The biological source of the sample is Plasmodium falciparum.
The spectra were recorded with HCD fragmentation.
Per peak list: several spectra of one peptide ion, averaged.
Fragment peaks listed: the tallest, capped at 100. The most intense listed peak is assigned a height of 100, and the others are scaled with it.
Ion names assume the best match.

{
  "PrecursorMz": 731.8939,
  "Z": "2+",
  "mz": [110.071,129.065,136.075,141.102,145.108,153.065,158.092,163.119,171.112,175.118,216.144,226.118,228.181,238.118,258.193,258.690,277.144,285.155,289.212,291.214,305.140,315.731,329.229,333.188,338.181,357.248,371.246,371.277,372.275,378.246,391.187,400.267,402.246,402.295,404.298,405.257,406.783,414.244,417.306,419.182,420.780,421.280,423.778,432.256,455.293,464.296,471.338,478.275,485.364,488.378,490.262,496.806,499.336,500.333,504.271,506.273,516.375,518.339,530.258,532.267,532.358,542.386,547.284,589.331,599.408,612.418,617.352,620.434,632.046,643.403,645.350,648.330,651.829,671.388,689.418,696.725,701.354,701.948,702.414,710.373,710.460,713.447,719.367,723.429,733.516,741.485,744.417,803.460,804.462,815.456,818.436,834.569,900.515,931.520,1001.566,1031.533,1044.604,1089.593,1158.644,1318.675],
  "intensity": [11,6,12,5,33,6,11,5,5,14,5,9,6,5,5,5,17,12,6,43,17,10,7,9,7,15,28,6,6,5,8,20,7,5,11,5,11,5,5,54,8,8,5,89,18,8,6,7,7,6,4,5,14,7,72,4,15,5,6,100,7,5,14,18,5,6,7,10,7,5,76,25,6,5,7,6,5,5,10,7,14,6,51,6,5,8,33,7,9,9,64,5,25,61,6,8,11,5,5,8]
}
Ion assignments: {"145.108": "intact tag", "158.092": "y1-NH3", "171.112": "internal VA", "175.118": "y1", "277.144": "a1", "305.140": "b1", "333.188": "y3", "391.187": "a2", "414.244": "y4-H2O", "419.182": "b2", "432.256": "y4", "504.271": "a3", "530.258": "y5-NH3", "532.267": "b3", "547.284": "y5", "617.352": "a4", "645.350": "b4", "648.330": "y6", "701.354": "y7-H2O", "719.367": "y7", "744.417": "b5", "815.456": "b6", "818.436": "y8", "931.520": "y9", "1031.533": "b8", "1044.604": "y10", "1158.644": "y11"}
Interpretation: (itraq4)-C(cam)NILVATDVASR
P(correct): 99%
Modified residues: an iTRAQ 4-plex tag on the N-terminus and carbamidomethylation on C1
Formula: C58[13C]3H107N18[15N]O20S
Calculated mass: 1461.7731 Da
Residues the ladder does not order: A10-S11